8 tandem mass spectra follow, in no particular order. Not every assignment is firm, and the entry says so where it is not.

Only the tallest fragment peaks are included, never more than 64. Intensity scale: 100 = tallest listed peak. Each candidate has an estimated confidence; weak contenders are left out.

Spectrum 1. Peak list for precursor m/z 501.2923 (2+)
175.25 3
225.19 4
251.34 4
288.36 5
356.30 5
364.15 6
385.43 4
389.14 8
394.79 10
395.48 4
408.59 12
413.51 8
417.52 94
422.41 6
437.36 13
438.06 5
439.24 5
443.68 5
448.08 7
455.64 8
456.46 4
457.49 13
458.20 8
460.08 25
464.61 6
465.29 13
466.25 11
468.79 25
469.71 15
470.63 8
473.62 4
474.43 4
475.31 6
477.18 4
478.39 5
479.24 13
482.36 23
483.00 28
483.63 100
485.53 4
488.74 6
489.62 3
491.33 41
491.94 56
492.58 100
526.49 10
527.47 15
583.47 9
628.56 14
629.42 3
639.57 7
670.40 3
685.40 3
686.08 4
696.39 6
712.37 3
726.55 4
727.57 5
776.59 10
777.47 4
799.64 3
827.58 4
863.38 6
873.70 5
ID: not identified

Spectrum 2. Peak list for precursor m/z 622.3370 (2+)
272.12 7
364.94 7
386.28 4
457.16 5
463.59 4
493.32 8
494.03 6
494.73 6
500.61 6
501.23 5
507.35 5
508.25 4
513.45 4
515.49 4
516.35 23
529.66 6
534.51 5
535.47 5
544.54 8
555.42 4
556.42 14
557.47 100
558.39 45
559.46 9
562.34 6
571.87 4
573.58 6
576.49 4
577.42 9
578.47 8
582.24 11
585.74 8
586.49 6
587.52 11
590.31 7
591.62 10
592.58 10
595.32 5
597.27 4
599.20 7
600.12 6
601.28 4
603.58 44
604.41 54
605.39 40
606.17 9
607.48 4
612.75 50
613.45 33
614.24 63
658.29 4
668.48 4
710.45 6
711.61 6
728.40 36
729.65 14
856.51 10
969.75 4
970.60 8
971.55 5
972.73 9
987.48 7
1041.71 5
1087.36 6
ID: KAGSD(cam)AAASRPR
Probability: 0.20
Other possibilities: (cam)-KAGSDAAASRPR (0.15)
Annotated peaks (top candidate): y7 728.40 | precursor-H2O++ 613.45 | b5 516.35 | b6 587.52 | b10 972.73 | y9-NH3 970.60 | y9-NH3 isotope 971.55 | y4 515.49 | y9-H2O 969.75

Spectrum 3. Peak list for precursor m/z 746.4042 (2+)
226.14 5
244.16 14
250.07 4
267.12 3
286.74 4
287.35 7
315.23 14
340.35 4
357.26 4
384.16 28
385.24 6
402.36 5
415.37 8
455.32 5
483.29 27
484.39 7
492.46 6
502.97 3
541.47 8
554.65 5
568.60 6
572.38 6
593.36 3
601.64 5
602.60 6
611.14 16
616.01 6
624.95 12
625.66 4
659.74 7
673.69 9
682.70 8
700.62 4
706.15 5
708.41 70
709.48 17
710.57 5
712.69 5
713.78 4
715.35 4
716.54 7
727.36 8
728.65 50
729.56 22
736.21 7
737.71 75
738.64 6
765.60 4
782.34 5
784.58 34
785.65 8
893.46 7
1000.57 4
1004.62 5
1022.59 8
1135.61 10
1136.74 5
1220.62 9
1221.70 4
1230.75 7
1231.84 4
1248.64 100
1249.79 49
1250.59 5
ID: (cam)-YRDTDGKELLPK
Probability: 0.55
Other possibilities: YRD(cam)TDGKELLPK (0.10)
Annotated peaks (top candidate): b10 1248.64 | precursor-H2O++ 737.71 | b5 708.41 | b10 isotope 1249.79 | y7 784.58 | y2 244.16 | b10++ 624.95 | b9 1135.61 | b11++ 673.69 | a10 1220.62 | b8 1022.59 | y7 isotope 785.65 | b7 893.46 | b10-H2O 1230.75 | y2-H2O 226.14 | b9 isotope 1136.74 | b8-H2O 1004.62 | y9 1000.57 | b10-H2O isotope 1231.84 | y3 357.26 | y3-NH3 340.35 | b4 593.36

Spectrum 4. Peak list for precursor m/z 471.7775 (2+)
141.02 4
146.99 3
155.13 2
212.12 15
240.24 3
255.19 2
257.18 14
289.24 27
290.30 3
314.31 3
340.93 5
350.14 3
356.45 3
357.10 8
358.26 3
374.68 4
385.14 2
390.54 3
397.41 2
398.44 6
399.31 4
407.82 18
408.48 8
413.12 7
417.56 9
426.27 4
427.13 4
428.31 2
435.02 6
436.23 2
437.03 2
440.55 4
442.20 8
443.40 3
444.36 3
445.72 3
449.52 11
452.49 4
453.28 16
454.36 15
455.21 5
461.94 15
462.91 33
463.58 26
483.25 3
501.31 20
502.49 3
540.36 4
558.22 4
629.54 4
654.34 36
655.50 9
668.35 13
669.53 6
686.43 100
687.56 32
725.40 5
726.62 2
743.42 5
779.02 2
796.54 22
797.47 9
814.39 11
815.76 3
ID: (cam)-AKGKPDAAK
Probability: 0.85
Modifications: carbamidomethylation on the N-terminus
Mass error: +11.7 ppm
Annotated peaks: y7 686.43 | b6 654.34 | precursor-H2O++ 462.91 | y7 isotope 687.56 | y3 289.24 | b8 or y8-H2O 796.54 | y5 501.31 | y8++ 407.82 | b2 257.18 | y7-H2O 668.35 | y8 814.39 | b6 isotope 655.50 | b4 442.20 | y7-H2O isotope 669.53 | b7 725.40 | y5-H2O 483.25 | y5 isotope 502.49 | b2-NH3 240.24 | b3 314.31

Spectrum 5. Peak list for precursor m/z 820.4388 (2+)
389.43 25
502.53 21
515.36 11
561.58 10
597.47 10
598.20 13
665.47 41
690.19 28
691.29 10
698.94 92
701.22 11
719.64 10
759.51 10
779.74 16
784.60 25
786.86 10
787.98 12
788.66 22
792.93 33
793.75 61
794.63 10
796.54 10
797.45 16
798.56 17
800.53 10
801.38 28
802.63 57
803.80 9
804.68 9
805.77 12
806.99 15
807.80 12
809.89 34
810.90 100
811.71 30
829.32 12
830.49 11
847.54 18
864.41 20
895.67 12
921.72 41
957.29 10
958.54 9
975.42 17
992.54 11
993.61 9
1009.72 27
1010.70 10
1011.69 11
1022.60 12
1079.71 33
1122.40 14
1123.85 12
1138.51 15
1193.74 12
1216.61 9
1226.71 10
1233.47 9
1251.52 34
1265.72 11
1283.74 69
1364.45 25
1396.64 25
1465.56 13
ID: (cam)-SVIGM(ox)GTGAGAYILTR
Probability: 0.65
Annotated peaks: y14++ 698.94 | y13 1283.74 | y7 793.75 | y5 665.47 | y9 921.72 | b13 1251.52 | y11 1079.71 | y14 1396.64 | y3 389.43 | y4 502.53 | y8 864.41 | b9 847.54 | b11 975.42 | b12 1138.51 | y10 1022.60 | y13-H2O 1265.72 | y12 1226.71 | b7 or y6-NH3 719.64 | b5 561.58 | y7 isotope 794.63

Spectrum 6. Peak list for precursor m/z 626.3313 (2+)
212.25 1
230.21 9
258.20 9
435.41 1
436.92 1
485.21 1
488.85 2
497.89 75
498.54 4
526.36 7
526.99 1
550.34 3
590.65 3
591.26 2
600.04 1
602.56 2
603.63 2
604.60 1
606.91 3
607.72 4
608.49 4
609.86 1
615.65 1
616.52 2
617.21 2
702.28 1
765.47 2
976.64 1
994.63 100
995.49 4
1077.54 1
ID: (cam)-SIPM(ox)TVDFIR
Probability: 0.60
Annotated peaks: y8 994.63 | y8++ 497.89 | b2 258.20 | a2 230.21 | y8 isotope 995.49 | y4 550.34 | precursor-H2O++ 617.21 | b9 1077.54

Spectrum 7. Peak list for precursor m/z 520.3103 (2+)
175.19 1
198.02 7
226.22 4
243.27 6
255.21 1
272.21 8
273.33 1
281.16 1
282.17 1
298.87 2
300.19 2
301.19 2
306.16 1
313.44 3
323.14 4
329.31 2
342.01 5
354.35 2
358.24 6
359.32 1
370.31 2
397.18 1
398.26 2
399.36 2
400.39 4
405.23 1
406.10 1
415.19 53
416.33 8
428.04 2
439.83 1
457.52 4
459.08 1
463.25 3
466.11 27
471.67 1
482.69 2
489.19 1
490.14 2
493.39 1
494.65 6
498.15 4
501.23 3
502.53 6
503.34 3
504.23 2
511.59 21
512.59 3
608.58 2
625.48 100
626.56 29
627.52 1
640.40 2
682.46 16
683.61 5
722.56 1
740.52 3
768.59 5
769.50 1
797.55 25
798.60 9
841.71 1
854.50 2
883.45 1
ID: (cam)-GKGDPKKPR
Probability: 0.85
Modifications: carbamidomethylation on the N-terminus
Mass error: +12.1 ppm
Annotated peaks: y5 625.48 | b4 415.19 | y5 isotope 626.56 | y7 797.55 | precursor-H2O++ 511.59 | y7 isotope 798.60 | y2 or a3 272.21 | b4 isotope 416.33 | b2 243.27 | b7 768.59 | b2-NH3 226.22 | y3 400.39 | y5++ 313.44 | b3 300.19 | b6 640.40 | b7 isotope 769.50

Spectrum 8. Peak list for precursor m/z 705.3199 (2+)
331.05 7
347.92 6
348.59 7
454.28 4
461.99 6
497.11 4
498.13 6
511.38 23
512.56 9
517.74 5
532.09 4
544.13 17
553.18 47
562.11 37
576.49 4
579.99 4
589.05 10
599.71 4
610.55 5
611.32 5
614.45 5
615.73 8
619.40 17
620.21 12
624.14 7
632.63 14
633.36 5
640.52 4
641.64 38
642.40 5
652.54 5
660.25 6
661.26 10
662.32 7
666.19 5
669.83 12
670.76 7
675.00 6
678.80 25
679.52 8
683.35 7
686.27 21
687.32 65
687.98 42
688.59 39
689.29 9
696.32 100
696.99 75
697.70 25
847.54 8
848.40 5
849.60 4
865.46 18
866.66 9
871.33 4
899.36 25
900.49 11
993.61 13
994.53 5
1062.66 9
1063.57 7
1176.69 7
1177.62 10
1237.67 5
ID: ATDEKC(cam)H(cam)YNSK
Probability: 0.75
Annotated peaks: precursor-H2O++ 696.32 | b6-H2O 687.32 | y8++ 562.11 | b7 899.36 | y4 511.38 | y6 865.46 | y9++ 619.40 | b10++ 632.63 | y7 993.61 | y10++ 669.83 | b7 isotope 900.49 | b9++ 589.05 | b8 1062.66 | y6 isotope 866.66 | y4 isotope 512.56 | y6-H2O 847.54 | b8 isotope 1063.57 | b9 1176.69 | y7 isotope 994.53 | y9 1237.67

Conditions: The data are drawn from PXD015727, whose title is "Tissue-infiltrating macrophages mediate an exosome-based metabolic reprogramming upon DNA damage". The origin of the sample is Mus musculus. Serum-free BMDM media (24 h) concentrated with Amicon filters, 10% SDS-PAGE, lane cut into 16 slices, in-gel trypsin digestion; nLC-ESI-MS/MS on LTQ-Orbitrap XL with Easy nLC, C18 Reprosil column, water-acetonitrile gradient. Peptides were generated by digestion with trypsin. Low-resolution MS/MS; allow 0.5 m/z on fragment masses.